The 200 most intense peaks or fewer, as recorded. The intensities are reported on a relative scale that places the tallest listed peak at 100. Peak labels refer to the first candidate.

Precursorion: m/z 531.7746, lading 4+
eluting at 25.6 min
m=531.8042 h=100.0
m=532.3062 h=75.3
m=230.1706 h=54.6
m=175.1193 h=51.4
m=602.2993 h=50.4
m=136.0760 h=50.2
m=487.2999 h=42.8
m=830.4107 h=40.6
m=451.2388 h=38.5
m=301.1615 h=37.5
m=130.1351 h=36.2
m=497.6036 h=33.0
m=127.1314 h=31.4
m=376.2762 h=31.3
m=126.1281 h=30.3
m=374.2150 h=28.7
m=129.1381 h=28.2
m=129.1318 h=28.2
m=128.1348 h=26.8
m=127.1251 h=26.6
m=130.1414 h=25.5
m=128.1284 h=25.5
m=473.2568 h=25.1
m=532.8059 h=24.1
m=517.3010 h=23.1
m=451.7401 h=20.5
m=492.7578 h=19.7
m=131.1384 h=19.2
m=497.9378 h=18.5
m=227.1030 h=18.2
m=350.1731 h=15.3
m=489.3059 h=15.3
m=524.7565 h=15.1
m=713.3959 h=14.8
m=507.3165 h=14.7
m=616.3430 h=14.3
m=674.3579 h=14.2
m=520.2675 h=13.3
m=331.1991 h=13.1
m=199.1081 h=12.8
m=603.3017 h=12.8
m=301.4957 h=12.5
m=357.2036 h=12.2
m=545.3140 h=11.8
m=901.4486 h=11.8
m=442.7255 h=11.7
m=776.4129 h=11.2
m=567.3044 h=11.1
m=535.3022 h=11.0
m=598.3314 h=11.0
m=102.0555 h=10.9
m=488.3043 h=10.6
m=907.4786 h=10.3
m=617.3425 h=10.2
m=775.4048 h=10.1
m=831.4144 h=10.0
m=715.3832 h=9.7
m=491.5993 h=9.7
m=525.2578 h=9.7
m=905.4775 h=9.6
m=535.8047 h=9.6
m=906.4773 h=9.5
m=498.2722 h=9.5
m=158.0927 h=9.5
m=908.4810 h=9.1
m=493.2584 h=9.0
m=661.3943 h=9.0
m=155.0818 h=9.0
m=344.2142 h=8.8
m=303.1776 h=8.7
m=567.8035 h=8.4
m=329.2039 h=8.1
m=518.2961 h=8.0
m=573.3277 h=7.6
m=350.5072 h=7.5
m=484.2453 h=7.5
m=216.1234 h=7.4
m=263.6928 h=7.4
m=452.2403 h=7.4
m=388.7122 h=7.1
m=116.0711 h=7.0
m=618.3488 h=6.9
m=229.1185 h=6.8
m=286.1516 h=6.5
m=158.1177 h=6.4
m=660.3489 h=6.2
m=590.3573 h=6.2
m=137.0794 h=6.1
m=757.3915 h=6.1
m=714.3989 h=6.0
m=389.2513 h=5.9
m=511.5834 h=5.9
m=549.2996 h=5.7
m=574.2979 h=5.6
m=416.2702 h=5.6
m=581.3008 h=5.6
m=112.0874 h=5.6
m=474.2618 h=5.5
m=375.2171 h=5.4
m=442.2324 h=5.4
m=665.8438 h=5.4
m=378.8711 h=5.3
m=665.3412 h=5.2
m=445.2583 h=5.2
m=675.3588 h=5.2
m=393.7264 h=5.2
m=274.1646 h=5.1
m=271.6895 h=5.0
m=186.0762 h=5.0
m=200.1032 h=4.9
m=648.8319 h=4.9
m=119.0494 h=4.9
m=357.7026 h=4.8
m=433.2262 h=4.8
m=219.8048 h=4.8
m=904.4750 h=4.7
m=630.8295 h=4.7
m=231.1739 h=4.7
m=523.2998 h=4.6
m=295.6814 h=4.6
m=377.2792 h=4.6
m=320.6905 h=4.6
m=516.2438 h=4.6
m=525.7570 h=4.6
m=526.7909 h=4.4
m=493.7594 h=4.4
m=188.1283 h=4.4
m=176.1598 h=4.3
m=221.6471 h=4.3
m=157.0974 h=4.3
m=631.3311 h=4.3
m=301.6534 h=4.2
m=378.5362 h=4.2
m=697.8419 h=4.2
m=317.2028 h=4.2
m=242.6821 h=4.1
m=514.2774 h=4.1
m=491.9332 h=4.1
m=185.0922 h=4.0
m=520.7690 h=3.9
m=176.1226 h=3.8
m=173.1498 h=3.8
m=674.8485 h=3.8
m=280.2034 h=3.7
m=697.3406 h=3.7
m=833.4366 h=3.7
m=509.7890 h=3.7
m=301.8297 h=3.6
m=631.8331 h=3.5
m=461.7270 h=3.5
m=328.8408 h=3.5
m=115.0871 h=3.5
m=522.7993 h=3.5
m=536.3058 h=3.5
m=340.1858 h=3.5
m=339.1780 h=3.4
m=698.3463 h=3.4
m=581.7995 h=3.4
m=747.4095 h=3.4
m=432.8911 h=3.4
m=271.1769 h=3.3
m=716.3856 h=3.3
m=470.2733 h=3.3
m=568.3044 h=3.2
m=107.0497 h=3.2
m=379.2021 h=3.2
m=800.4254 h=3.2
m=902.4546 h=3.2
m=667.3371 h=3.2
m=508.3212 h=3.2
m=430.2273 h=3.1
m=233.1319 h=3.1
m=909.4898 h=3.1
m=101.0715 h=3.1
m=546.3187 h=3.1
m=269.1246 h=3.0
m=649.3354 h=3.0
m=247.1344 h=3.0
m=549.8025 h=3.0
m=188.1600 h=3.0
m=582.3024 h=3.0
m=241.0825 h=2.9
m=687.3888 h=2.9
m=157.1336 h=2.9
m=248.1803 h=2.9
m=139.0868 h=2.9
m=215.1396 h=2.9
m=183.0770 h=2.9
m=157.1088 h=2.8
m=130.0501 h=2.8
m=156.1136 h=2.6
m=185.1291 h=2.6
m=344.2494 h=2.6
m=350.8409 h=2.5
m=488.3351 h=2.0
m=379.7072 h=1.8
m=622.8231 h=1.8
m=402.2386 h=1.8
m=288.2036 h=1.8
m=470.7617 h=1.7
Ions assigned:
ion	m/z
y1 +R	175.1193
y2 +Q	303.1776
y3 +A	374.2150
y4 +L	487.2999
y5 +E	616.3430
y6 +P	713.3959
y6^2	357.2036
y7 +S	800.4254
b2^2 +[+229.1629]-RR	271.6895
b3^2 +D	329.2039
b3^3	219.8048
b4^2 +E	393.7264
b5^2 +D	451.2388
b5^3	301.1615
b6^2 +M[+15.9949]	524.7565
b6^3	350.1731
b7^2 +L	581.3008
y1-H2O	157.1088
y1-NH3	158.0927
y2-NH3	286.1516
y4-NH3	470.2733
y5-H2O	598.3314
b3-NH3^2	320.6905
b5-H2O^2	442.2324
b5-NH3^2	442.7255
b6-NH3^2	516.2438
b9-H2O^2	697.3406
internal-PEL	340.1858
Imm-Q	101.0715
Imm-E	102.0555
Imm-R-NH3	112.0874
Imm-Y	136.0760
whole tag	230.1706
reporter ion	126.1281
reporter ion	127.1251
reporter ion	127.1314
reporter ion	128.1284
reporter ion	128.1348
reporter ion	129.1318
reporter ion	129.1381
reporter ion	130.1351
reporter ion	130.1414
reporter ion	131.1384
Imm-Y+i	137.0794
y1+i	176.1226
whole tag+i	231.1739
b5^3+i	301.4957
b5^3+2i	301.8297
b6^3+i	350.5072
b6^3+2i	350.8409
y6^2+i	357.7026
y3+i	375.2171
b5^2+i	451.7401
b5^2+2i	452.2403
y4+i	488.3043
b6^2+i	525.2578
b6^2+2i	525.7570
b7^2+i	581.7995
b7^2+2i	582.3024
y5+i	617.3425
y5+2i	618.3488
b9-H2O^2+i	697.8419
b9-H2O^2+2i	698.3463
y6+i	714.3989
Peptide call: [+229.1629]-RRDEDM[+15.9949]LYSPELAQR
Probability correct: 99%
PTMs: a TMT 6/10/11-plex tag on the N-terminus and oxidation on M6
Elemental formula: C86[13C]4H147N26[15N]O30S
Calculated monoisotopic mass: 2123.0632 Da
Precursor mass error: +2.8 ppm
Cleavages seen: 13 of 14
From protein: WW domain-binding protein 11 (Wbp11, Q923D5)
Residues: 229-243
Neutral mass: 2123.069 Da

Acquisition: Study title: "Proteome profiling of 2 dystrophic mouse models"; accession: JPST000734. The sample was prepared from Mus musculus. Conditions of this sample: strain: C57BL/6 background; material: tibialis anterior muscle; health: mixed: healthy and Duchenne muscular dystrophy models; time: 80 weeks of age; multiplexed genotypes: wild type, mdx, mdx52 (3 mice each); fraction: IEF fraction 60. Proteins were proteolysed with trypsin. Which instrument and fragmentation? Q Exactive and HCD.